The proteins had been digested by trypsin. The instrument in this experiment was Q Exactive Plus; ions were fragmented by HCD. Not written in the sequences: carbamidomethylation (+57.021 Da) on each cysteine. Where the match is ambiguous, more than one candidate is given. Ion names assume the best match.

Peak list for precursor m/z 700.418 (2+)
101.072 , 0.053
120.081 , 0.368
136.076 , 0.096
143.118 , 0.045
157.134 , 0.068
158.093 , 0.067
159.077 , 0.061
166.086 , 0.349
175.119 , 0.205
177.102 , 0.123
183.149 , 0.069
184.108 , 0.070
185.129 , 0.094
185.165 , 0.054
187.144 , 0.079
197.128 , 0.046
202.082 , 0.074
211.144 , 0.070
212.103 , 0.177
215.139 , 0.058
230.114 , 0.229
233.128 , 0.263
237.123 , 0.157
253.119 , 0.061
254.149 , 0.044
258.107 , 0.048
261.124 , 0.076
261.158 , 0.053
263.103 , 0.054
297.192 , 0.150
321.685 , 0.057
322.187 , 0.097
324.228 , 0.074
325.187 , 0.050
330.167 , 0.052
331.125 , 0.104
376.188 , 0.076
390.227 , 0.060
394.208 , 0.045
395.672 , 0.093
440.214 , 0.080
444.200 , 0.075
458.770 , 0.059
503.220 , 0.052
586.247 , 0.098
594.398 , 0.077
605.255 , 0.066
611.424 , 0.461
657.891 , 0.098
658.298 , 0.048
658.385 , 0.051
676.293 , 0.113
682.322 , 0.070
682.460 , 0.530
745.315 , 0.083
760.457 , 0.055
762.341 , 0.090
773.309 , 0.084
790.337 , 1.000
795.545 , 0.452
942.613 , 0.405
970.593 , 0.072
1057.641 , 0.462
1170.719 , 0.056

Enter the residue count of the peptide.
13 residues long.

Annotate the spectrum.
175.119 y(1) +R
611.424 y(5)
682.460 y(6) +A
795.545 y(7) +L
942.613 y(8) +F
1057.641 y(9) +D
1170.719 y(10) +L
230.114 b(3) +AGT
158.093 y(1)-NH3
594.398 y(5)-NH3
212.103 b(3)-H2O
325.187 b(4)-H2O
440.214 b(5)-H2O
101.072 a(2)
157.134 internal-LA-CO
159.077 internal-GT
183.149 internal-PL-CO
185.129 internal-LA
187.144 internal-TL-CO
197.128 internal-TL-H2O
211.144 internal-PL
215.139 internal-TL
261.158 internal-FL
263.103 internal-DF
324.228 internal-PLL
330.167 internal-TLD
376.188 internal-LDF
120.081 immonium F

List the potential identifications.
* AGTLDFLAPLLIR - secure

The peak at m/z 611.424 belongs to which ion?
The peak at m/z 611.424 is assigned to y(5), which represents the last 5 residues (PLLIR), charge 1+.